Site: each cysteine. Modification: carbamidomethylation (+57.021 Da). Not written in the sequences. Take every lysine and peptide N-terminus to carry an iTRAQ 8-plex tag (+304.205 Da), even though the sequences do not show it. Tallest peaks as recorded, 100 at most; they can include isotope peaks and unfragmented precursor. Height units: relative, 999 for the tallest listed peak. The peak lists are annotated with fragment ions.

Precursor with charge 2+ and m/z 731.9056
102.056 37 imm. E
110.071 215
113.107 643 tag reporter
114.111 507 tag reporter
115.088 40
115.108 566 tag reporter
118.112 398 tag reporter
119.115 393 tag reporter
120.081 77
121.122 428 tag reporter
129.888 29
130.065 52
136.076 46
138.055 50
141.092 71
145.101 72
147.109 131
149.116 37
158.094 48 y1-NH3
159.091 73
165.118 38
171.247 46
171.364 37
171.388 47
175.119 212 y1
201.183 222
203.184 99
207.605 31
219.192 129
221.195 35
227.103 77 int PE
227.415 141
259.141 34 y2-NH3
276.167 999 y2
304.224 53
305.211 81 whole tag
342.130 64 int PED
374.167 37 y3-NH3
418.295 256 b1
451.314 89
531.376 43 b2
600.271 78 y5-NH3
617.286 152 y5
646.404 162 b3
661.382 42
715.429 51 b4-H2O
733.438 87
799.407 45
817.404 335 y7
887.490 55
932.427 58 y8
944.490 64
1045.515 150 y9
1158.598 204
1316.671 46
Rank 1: LLDSLPEDTR
Estimated confidence: 0.99
Elemental formula: C56[13C]7H107N16[15N]O22 | Mass error: -1.0 ppm | Explained intensity: 71% | Bond coverage: 6 of 9

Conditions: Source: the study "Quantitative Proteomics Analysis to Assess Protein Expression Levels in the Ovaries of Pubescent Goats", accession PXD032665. Taxon: Capra hircus. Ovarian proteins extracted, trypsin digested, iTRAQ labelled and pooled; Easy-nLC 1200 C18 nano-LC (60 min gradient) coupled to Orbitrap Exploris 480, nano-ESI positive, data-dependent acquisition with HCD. Sample details: strain: Anhui white goat; material: ovary; itraq mix: prepubertal and pubertal ovaries. Enzyme: trypsin.